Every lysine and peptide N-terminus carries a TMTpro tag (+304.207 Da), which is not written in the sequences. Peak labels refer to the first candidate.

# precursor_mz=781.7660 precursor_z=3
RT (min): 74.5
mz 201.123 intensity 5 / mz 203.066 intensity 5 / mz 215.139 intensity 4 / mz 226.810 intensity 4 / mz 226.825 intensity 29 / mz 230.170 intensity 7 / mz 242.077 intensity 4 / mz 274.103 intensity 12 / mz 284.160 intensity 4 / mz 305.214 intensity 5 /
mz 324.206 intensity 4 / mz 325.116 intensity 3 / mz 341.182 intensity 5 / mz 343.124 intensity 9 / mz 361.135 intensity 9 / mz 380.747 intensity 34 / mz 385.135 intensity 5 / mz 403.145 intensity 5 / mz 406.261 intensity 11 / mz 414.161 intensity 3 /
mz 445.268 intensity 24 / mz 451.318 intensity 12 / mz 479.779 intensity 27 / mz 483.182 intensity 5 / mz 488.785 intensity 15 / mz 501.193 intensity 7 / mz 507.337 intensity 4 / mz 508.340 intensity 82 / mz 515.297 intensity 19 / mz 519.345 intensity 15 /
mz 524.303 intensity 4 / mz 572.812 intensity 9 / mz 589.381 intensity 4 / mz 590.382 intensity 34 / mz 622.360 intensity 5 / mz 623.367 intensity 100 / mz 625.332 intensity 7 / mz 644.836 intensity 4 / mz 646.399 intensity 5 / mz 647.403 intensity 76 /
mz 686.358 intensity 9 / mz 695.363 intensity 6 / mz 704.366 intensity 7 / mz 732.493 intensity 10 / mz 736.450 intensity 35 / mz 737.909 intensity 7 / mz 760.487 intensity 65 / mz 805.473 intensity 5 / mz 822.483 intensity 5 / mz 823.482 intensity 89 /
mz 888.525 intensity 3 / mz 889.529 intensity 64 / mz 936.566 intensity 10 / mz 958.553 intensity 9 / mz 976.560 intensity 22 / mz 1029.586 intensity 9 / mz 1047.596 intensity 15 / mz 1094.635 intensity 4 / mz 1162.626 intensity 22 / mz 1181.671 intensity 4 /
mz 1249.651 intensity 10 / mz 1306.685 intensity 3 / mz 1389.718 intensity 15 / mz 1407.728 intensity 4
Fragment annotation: 451.318: y1; 508.340: y2; 623.367: y3; 736.450: y4; 823.482: y5; 936.566: y6; 1094.635: y8; 1181.671: y9; 406.261: b1; 519.345: b2; 590.382: b3; 647.403: b4; 760.487: b5; 889.529: b6; 976.560: b7; 1047.596: b8; 1162.626: b9; 1249.651: b10; 1306.685: b11; 1407.728: b12; 805.473: y5-H2O; 958.553: b7-H2O; 1029.586: b8-H2O; 1389.718: b12-H2O; 732.493: a5; 201.123: IS internal; 203.066: DS internal; 215.139: TI internal; 274.103: SAD internal; 361.135: SADS internal; 403.145: ESAD internal; 305.214: whole tag
Sequences that fit:
#1 TLAGLESADSGTISIDGK 99%
Modified residues: only the fixed ones; Theoretical neutral mass: 2342.2826 Da; Precursor error: -2.7 ppm; Matched intensity: 73%; From protein: ABC-type maltose transport, ATP binding protein (malK, Q6MNM2); Location: 48-65; Protein's organism: Bdellovibrio bacteriovorus

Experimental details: Sampled organism(s): Bdellovibrio bacteriovorus HD100. Experimental condition: strain: HD100 and K-12 MG1655; material: cell pellet; genotype: wild type; medium: Ca/HEPES buffer. Digestion enzyme: trypsin. Recorded on Orbitrap Fusion Lumos.